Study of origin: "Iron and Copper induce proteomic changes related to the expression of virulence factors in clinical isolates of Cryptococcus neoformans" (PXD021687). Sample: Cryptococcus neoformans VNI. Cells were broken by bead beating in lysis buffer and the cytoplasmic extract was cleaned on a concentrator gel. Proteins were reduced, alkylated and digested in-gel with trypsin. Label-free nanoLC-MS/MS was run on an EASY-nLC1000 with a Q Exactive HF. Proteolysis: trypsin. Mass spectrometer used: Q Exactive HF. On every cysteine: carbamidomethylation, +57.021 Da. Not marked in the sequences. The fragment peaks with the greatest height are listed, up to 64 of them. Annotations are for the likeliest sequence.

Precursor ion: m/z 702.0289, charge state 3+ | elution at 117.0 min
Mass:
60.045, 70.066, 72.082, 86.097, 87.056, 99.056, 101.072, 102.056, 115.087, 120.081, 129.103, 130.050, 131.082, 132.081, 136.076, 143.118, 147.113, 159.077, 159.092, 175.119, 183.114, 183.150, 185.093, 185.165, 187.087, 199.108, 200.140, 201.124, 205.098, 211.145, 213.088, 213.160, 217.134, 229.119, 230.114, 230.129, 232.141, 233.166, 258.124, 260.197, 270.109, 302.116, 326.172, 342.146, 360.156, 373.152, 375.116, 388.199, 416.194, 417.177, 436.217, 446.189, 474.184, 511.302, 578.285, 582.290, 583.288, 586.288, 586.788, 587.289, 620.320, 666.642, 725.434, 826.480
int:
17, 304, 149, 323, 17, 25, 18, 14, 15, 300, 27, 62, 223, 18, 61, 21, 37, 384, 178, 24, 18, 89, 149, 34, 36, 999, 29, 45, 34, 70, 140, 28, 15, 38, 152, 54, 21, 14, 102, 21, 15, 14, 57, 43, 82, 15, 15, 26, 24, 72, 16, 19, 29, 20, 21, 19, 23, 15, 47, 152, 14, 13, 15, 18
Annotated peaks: {"a1": 60.045, "imm V": 72.082, "imm L/I": 86.097, "imm N": 87.056, "y1-18": 129.103, "a2": 131.082, "imm Y": 136.076, "y1": 147.113, "b2": 159.077, "imm W": 159.092, "b3": 230.114, "y2": 260.197, "internal AWD": 373.152, "internal DDSG": 375.116, "a4": 388.199, "b4": 416.194, "y4": 511.302, "y6": 725.434, "y7": 826.480}
Best match: SAAWDDSGVLIYTTLNHIK
Confidence: very likely, 90%
Runners-up: none
PTMs: none
Formula: C95H146N24O30
Theoretical neutral mass: 2103.0637 Da
Explained intensity: 34%
Backbone bonds with an ion: 8 of 18
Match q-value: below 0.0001
Taxon: Cryptococcus neoformans